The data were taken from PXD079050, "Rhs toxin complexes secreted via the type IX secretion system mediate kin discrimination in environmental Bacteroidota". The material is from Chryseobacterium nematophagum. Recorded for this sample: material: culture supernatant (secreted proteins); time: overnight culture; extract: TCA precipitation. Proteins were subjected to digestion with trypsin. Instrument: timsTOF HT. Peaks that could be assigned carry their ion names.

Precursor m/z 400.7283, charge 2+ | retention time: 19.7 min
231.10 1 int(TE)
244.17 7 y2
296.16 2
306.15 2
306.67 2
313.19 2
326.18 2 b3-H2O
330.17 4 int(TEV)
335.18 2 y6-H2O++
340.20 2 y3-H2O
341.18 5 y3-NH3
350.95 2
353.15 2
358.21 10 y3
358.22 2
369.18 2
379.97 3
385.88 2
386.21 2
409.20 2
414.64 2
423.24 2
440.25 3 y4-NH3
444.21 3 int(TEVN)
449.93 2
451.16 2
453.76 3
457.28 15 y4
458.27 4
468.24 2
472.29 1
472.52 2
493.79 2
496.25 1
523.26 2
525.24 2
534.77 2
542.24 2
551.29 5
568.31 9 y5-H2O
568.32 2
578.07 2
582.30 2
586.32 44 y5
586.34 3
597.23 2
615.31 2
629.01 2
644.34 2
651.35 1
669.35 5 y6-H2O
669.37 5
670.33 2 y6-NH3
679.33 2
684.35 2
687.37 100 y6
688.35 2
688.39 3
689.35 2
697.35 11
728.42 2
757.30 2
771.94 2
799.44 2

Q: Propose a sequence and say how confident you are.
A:
  LTEVNPK	0.99

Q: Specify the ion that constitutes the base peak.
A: m/z 687.37 corresponds to y6, i.e. the last 6 residues (TEVNPK), charge 1+.